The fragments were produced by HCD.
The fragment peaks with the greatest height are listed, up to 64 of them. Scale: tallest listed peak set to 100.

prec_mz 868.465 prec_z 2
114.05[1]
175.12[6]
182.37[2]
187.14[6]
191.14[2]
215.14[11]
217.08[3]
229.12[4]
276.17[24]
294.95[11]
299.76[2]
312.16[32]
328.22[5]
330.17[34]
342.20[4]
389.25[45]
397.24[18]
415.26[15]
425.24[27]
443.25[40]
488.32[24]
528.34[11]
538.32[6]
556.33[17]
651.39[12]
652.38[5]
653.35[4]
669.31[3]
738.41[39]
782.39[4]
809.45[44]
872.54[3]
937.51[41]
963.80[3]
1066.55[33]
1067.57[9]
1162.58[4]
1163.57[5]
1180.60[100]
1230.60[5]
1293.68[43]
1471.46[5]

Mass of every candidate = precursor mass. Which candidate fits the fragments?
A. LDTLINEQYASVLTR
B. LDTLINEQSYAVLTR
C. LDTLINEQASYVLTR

Answer: C
Matched ions (b and y): 13 for A, 13 for B and 15 for C.

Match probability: 99%
Peak assignments: 175.12 -> y1 | 187.14 -> int. TL-CO | 215.14 -> int. TL | 217.08 -> int. DT | 229.12 -> b2 | 276.17 -> y2 | 312.16 -> b3-H2O | 328.22 -> int. TLI | 330.17 -> b3 | 389.25 -> y3 | 415.26 -> a4 | 425.24 -> b4-H2O | 443.25 -> b4 | 488.32 -> y4 | 528.34 -> a5 | 538.32 -> b5-H2O | 556.33 -> b5 | 651.39 -> y5 | 653.35 -> b6-NH3 | 738.41 -> y6 | 782.39 -> b7-NH3 | 809.45 -> y7 | 937.51 -> y8 | 1066.55 -> y9 | 1162.58 -> y10-H2O | 1163.57 -> y10-NH3 | 1180.60 -> y10 | 1230.60 -> b11-H2O | 1293.68 -> y11